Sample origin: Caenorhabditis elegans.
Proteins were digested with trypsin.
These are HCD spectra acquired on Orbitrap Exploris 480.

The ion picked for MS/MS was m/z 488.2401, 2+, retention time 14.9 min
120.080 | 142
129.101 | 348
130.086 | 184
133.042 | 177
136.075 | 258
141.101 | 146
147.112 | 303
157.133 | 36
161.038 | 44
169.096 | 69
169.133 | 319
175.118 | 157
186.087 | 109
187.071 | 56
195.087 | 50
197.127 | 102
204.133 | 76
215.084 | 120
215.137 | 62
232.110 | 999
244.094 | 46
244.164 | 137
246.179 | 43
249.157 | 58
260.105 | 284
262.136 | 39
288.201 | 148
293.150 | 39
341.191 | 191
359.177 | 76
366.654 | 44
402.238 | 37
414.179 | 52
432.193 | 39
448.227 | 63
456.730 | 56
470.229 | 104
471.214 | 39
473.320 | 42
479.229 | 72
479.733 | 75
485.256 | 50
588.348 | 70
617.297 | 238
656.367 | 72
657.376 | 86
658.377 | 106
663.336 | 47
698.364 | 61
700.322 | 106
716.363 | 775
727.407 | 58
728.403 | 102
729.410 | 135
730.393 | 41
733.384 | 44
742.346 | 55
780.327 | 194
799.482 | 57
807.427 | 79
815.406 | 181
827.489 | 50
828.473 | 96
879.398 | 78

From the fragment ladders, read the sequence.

The precursor, m/z 488.2401 with charge state 2+, has neutral mass 974.466 Da.

y fragments, read from the C-terminus, starting with one water and one proton (19.018):
y1 147.112: +128.094 = K
y2 204.133: +57.021 = G
y3 341.191: +137.058 = H
y4 470.229: +129.038 = E
y5 617.297: +147.068 = F
y6 716.363: +99.066 = V
Step from the final y ion to the whole peptide (MH+): 259.11 = a mass that would fit C(+57.02) + V, or M + Q

For the b series, read from the N-terminus and start from a proton (1.007):
b2 260.105: +259.098 = a mass that would fit C(+57.02) + V, or M + Q
b3 359.177: +99.072 = V

Combined: <259.098>VFEHGK. These steps give only the mass of each gap.

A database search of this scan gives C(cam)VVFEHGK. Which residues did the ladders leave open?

- C(cam)V: calculated 259.099, observed 259.098
Peptide mass: 974.464 Da (calculated).

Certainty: 99%
Peak identities: 120.08 F immonium; 129.10 y1-H2O; 130.09 y1-NH3; 133.04 a1; 147.11 y1; 195.09 internal HG; 204.13 y2; 232.11 a2; 260.11 b2; 341.19 y3; 359.18 b3; 470.23 y4; 479.23 precursor-H2O 2+; 479.73 precursor-NH3 2+; 617.30 y5; 698.36 y6-H2O; 716.36 y6